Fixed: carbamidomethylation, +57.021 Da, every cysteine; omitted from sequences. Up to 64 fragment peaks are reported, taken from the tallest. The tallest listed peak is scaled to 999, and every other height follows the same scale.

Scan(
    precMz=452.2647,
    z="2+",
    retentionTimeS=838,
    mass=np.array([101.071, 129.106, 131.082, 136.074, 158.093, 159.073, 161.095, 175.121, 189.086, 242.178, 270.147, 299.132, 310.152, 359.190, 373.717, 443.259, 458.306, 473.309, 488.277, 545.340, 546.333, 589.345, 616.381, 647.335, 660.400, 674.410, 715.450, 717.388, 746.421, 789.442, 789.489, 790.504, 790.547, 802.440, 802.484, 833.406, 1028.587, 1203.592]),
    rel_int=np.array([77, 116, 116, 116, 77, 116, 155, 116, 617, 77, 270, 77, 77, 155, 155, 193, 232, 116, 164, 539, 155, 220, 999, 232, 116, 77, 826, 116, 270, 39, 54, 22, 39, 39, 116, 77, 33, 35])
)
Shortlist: {"TSVASGLIR": "99%"}
Elemental formula: C38H70N12O13
Monoisotopic mass: 902.5185 Da
Share of listed intensity explained: 61%
Backbone bonds with an ion: 6 of 8
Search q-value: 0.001
Ion assignments: 175.121 = y1, 458.306 = y4, 545.340 = y5, 616.381 = y6, 715.450 = y7, 802.484 = y8, 189.086 = b2, 359.190 = b4, 158.093 = y1-NH3, 270.147 = b3-H2O, 161.095 = a2, 443.259 = precursor-H2O^2

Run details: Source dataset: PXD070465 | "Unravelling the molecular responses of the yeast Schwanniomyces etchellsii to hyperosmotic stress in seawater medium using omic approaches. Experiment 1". Cells lysed, protein cleaned on 1D SDS-PAGE gel, trypsin digestion; nanoLC C18, 45 min gradient, TripleTOF 6600plus in SWATH mode, spectral library from gel slices. Recorded for this sample: organism: Schwanniomyces etchellsii; strain: CECT 11406; material: yeast cells. Cleavage enzyme: trypsin. Spectrometer: TripleTOF 6600+.